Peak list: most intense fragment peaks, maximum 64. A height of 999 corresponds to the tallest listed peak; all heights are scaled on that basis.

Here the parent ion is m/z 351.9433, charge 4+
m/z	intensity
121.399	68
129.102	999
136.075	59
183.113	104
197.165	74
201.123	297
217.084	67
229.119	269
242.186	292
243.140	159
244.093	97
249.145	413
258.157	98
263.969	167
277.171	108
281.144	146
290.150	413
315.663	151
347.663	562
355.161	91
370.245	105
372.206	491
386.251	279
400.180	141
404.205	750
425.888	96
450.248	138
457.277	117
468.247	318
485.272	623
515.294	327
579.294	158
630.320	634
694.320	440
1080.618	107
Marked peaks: 450.248: y3 | 579.294: y4 | 290.150: y4(2+) | 694.320: y5 | 347.663: y5(2+) | 404.205: y6(2+) | 242.186: b2 | 370.245: b3 | 485.272: b4 | 243.140: b4(2+) | 129.102: y1-H2O | 386.251: y3-CH4SO | 515.294: y4-CH4SO | 281.144: y4-H2O(2+) | 630.320: y5-CH4SO | 315.663: y5-CH4SO(2+) | 372.206: y6-CH4SO(2+) | 468.247: b4-NH3 | 457.277: a4 | 201.123: DI-CO internal | 229.119: DI internal | 244.093: QD internal
Assignment: LKQDILDEM[Oxidation]RK
Estimated probability: 0.99
Theoretical neutral mass: 1403.7443 Da
Bond coverage: 7 of 10
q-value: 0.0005
Source protein: Protein enabled homolog (ENAH, Q8N8S7)
Residues: 558-568
Neutral mass: 1403.744 Da
Stretches of unproven order: L1-K2, M9-K11

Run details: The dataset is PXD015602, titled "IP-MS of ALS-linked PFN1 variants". The sample was taken from Homo sapiens. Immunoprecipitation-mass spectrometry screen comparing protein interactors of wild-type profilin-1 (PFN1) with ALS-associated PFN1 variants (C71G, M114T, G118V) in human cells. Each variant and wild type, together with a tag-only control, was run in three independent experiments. The sample: extract: immunoprecipitation of PFN1; genotype: wild-type PFN1. Digestion protease: trypsin. Spectra were recorded on Q Exactive using HCD fragmentation.